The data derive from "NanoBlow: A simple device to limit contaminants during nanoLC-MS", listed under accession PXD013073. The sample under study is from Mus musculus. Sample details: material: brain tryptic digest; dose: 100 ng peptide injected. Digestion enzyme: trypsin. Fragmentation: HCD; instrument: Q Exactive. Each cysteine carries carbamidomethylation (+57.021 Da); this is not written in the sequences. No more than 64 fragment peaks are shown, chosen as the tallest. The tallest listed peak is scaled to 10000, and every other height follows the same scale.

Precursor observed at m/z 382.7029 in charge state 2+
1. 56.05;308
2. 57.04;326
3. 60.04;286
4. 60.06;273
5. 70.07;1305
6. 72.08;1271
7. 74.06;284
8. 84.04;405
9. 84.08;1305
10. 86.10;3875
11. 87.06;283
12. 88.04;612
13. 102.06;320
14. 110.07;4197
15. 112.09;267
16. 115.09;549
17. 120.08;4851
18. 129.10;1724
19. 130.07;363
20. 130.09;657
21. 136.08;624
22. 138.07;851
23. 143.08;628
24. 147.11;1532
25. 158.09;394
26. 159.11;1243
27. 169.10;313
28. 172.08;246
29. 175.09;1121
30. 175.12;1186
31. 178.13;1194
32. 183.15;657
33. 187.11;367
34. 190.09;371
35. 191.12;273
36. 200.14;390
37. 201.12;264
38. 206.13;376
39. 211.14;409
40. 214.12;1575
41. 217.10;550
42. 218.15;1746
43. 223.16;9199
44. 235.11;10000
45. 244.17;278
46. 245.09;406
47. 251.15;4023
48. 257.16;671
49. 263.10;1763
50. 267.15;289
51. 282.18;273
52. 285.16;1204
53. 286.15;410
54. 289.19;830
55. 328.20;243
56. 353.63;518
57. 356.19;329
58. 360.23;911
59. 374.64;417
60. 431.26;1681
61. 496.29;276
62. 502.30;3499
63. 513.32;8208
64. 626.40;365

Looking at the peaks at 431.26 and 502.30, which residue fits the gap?
The match is alanine (A): gap 71.04, residue mass 71.04.

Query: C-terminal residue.
Lysine [K].

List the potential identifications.
DFAAAAAK
Confidence in the match: 0.99
Alternative assignments: n/a

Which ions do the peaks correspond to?
m/z 84.08: imm. K-NH3
m/z 88.04: a1+
m/z 120.08: imm. F
m/z 129.10: y1-H2O+
m/z 130.09: y1-NH3+
m/z 147.11: y1+
m/z 200.14: y2-H2O+
m/z 201.12: y2-NH3+
m/z 214.12: int(AAA)
m/z 218.15: y2+
m/z 235.11: a2+
m/z 245.09: b2-H2O+
m/z 263.10: b2+
m/z 285.16: int(AAAA)
m/z 289.19: y3+
m/z 360.23: y4+
m/z 431.26: y5+
m/z 502.30: y6+